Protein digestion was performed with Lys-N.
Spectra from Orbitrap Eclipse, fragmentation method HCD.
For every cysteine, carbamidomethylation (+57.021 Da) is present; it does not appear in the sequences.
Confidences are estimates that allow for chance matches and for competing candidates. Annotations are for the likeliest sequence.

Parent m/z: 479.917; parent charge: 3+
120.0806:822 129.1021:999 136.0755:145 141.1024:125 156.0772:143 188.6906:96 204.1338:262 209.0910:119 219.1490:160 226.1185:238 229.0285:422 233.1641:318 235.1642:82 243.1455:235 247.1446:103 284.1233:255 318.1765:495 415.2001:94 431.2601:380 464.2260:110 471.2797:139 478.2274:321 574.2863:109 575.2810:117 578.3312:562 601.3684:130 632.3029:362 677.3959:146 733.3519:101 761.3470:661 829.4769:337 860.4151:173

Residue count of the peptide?
The peptide has 13 residues.

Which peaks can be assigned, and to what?
204.1338 y2 +KG | 318.1765 y3 +N | 431.2601 y4 +I | 578.3312 y5 +F | 677.3959 y6 +V | 478.2274 b4 | 575.2810 b5 +P | 632.3029 b6 +G | 761.3470 b7 +E | 860.4151 b8 +V | 733.3519 a7 | 219.1490 internal VF-CO | 243.1455 internal NK | 247.1446 internal VF | 284.1233 internal GEP | 120.0806 imm(F) | 136.0755 imm(Y)

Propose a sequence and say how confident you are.
  KYGEPGEVFINKG - 0.99

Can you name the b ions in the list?
b4, b5, b6, b7 and b8.

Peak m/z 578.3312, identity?
The peak at m/z 578.3312 is the ion y5, which here means the last 5 residues (FINKG), charge 1+.

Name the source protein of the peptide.
Splicing factor, proline- and glutamine-rich (SFPQ, P23246), residues 319 to 331.